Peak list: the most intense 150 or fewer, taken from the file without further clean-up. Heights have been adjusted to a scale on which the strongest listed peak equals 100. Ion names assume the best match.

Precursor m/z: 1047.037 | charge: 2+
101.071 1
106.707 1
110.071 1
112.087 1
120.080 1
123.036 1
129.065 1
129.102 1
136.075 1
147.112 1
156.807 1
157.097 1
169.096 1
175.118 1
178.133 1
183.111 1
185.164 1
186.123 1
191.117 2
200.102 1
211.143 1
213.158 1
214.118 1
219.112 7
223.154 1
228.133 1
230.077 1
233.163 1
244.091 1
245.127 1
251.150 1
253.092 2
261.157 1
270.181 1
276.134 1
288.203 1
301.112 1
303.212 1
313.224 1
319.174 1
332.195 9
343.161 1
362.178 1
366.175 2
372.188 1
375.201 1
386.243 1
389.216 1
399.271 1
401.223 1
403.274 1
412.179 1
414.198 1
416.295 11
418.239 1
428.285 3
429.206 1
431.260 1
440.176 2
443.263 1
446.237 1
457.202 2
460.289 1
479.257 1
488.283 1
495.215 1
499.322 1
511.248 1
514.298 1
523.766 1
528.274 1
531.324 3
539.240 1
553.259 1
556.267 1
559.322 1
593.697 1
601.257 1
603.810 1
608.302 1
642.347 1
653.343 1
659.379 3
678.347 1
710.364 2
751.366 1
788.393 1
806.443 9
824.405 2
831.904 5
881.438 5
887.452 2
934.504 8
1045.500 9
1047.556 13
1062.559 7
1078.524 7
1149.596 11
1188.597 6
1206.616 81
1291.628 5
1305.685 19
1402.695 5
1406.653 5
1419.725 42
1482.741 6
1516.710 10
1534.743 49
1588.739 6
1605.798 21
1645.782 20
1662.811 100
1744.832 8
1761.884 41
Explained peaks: y1 147.112 | y2 303.212 | y3 416.295 | y4 531.324 | y5 659.379 | y6 806.443 | y7 934.504 | y8 1062.559 | y9 1149.596 | y10 1206.616 | y10²⁺ 603.810 | y11 1305.685 | y11²⁺ 653.343 | y12 1419.725 | y12²⁺ 710.364 | y13 1534.743 | y14 1605.798 | y15 1662.811 | y15²⁺ 831.904 | y16 1761.884 | y16²⁺ 881.438 | b2 219.112 | b3 332.195 | b4 431.260 | b5 488.283 | b6 559.322 | b8 788.393 | b9 887.452 | y1-H2O 129.102 | y3-NH3 399.271 | y4-NH3 514.298 | y5-NH3 642.347 | y10-H2O 1188.597 | y12-NH3 1402.695 | y14-NH3 1588.739 | y15-NH3 1645.782 | y16-NH3 1744.832 | a2 191.117 | a5 460.289 | GA internal 129.065 | VG internal 157.097 | IV-CO internal 185.164 | NV-CO internal 186.123 | IV internal 213.158 | NV internal 214.118 | VGA internal 228.133 | DN internal 230.077 | FI-CO internal 233.163 | QD internal 244.091 | FI internal 261.157 | IVG internal 270.181 | QF internal 276.134 | ADN internal 301.112 | VGAD internal 343.161 | VGSQ internal 372.188 | imm. Q 101.071 | imm. R-NH3 112.087 | imm. F 120.080
Putative IDs: {"AFIVGADNVGSQQFQDIRK": "99%"}
Mods: none | Molecular formula: C92H145N27O29 | Calculated monoisotopic mass: 2092.0702 Da | Cleavages seen: 17 of 18 | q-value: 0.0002 | Neutral mass: 2092.059 Da | Residues whose order the peaks leave open: A1-F2

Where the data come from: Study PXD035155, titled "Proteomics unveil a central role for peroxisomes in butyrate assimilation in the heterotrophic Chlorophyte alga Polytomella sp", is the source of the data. Origin (species): Polytomella sp. SAG 198.80. The enzyme used for digestion was trypsin. The mass spectrometer was Q Exactive HF.